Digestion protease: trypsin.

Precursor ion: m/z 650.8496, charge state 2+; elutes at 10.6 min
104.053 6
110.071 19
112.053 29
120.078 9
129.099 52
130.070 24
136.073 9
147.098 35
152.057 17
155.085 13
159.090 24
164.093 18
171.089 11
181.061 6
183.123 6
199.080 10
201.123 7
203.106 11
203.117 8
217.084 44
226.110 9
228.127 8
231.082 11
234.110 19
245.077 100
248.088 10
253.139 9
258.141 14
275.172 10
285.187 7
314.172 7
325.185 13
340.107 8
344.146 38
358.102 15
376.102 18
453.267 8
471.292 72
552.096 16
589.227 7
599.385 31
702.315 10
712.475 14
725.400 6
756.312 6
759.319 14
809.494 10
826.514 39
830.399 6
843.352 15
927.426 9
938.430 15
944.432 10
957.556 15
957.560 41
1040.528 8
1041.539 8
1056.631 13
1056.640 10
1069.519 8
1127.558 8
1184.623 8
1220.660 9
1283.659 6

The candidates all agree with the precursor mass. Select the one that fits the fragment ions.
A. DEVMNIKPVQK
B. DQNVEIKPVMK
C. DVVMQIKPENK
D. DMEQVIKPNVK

DEVMNIKPVQK, option A. Matching b and y ions: 12 for A, 0 for B, 2 for C and 0 for D.

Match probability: 99%
Peak annotations: 104.053 M immonium, 217.084 a2, 245.077 b2, 258.141 y2-NH3, 275.172 y2, 325.185 internal PVQ, 344.146 b3, 471.292 y4, 589.227 b5, 599.385 y5, 702.315 b6, 712.475 y6, 809.494 y7-NH3, 826.514 y7, 830.399 b7, 957.556 y8, 1056.631 y9